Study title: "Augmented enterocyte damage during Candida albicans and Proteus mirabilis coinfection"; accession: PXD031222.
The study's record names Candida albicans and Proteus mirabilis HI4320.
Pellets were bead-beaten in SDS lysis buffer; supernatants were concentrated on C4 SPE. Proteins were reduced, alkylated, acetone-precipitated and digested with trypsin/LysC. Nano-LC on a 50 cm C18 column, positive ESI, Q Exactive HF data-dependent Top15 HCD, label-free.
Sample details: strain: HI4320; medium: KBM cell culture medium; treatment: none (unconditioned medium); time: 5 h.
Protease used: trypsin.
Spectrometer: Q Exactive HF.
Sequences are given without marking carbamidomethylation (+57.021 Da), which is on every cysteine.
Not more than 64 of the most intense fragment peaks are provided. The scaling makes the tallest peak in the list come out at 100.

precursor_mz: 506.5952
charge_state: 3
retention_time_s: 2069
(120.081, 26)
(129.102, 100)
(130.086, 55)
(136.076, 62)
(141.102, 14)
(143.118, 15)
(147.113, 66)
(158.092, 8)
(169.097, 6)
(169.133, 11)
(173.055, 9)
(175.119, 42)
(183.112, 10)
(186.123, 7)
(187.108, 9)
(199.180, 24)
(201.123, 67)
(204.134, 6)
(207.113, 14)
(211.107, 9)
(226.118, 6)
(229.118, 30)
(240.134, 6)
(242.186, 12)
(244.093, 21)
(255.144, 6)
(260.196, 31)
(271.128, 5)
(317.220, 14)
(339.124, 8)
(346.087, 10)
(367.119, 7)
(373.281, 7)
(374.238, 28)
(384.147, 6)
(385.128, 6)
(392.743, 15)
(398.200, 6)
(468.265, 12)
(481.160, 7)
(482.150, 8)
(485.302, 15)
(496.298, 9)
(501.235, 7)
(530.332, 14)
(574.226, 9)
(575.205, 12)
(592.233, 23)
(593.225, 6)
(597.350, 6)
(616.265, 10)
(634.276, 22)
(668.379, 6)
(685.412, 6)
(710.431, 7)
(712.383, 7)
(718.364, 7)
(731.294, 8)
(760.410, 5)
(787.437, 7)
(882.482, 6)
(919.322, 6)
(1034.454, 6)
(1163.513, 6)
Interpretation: ILKENSDDDDILK (99%)
Modifications: none; Monoisotopic mass: 1516.7621 Da; Error: +1.1 ppm; Cleavages seen: 6 of 12; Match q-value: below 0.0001; Protein match: Phage protein (PMI3477, B4F2P4); Location: 91-103; Organism: Proteus mirabilis; Residues the ladder does not order: I1-K3, N5-D7
Interpreted peaks: 147.113 is y1 | 260.196 is y2 | 373.281 is y3 | 718.364 is y6 | 1034.454 is y9 | 1163.513 is y10 | 129.102 is y1-H2O | 130.086 is y1-NH3 | 242.186 is y2-H2O | 169.133 is b3-H2O 2+ | 199.180 is a2 | 346.087 is int. DDD